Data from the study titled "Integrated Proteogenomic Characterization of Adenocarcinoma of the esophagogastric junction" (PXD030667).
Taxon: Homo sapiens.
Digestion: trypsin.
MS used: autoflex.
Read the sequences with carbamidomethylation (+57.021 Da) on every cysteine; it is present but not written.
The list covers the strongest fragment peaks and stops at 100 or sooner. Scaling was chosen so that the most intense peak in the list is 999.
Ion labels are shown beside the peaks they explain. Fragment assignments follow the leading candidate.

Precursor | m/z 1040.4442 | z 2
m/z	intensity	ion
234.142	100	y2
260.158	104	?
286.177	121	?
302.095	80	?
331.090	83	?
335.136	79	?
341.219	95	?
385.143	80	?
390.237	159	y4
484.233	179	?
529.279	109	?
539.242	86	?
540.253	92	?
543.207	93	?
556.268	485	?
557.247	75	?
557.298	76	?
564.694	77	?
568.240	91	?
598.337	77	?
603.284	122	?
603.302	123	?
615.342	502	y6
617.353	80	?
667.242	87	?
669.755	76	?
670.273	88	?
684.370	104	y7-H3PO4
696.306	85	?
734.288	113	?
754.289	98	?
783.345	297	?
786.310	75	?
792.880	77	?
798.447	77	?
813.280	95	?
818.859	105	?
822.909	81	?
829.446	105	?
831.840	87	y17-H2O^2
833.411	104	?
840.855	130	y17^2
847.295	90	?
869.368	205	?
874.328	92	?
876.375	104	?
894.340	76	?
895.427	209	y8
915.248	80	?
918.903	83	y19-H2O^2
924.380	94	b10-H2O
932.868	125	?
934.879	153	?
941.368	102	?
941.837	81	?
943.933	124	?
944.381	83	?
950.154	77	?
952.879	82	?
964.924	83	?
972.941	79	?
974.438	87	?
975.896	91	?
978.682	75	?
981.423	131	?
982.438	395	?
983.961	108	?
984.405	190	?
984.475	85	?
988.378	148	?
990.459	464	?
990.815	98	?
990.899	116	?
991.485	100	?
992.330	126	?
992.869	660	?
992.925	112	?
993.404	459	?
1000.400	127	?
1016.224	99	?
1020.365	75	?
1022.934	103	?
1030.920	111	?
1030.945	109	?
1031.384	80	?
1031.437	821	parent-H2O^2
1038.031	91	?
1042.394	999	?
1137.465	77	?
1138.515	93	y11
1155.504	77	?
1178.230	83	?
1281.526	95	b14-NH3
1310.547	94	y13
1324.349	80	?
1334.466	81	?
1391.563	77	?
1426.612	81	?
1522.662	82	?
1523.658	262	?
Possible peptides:
  QPSSPSGEGDGGELS(+79.97)PQGVSK	90%
Modifications: phosphorylation on S15 | Molecular formula: C81H131N24O38P | Calculated mass: 2078.8794 Da | Explained intensity: 18% | Backbone bonds with an ion: 7 of 20 | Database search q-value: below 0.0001 | Protein: Raftlin (RFTN1, Q14699) | Location: 236-256 | Observed mass: 2078.874 Da